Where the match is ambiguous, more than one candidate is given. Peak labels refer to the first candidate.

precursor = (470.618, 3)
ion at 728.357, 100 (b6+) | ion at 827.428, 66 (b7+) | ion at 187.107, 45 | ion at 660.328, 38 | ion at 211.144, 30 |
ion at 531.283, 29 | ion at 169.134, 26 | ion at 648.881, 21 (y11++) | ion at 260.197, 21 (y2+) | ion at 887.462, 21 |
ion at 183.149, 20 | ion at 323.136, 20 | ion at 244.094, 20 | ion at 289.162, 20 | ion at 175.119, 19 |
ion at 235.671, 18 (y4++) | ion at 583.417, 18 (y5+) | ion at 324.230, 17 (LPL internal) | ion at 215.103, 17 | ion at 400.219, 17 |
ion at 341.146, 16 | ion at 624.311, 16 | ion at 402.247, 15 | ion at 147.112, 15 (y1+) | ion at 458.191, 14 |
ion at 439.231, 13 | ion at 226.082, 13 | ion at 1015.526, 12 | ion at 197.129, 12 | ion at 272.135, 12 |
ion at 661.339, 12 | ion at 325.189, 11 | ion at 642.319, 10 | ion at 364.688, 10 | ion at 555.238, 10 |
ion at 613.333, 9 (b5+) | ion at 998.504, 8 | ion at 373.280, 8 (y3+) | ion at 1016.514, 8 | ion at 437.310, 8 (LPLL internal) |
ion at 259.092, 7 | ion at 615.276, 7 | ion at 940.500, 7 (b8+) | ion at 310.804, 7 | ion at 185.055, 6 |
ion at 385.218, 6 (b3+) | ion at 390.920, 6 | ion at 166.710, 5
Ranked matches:
1) LDRVEDVLPLLK, probability 0.99
Formula: C64H112N16O19; Theoretical neutral mass: 1408.8290 Da; Matched intensity: 36%; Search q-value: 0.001; Protein match: Pentatricopeptide repeat-containing protein 2, mitochondrial (RvY_10965-1, A0A1D1VEL0); Species: Ramazzottius varieornatus; Precursor neutral mass: 1408.832 Da; Residues the ladder does not order: D2-R3, V4-E5

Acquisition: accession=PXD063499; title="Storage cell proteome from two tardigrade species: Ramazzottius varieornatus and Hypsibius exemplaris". Species in the dataset: Ramazzottius varieornatus and Hypsibius exemplaris. Storage cells from 100 starved adults per replicate isolated in HBSS, filtered (35 µm), processed with iST kit (lysis, trypsin digestion); nanoLC C18 120 min gradient, Orbitrap Exploris 480 with FAIMS (CV -45/-60), DDA HCD. Sample conditions: material: storage cells; treatment: starved 48 h. The digesting enzyme was trypsin. Instrument = Orbitrap Exploris 480; fragmentation = HCD.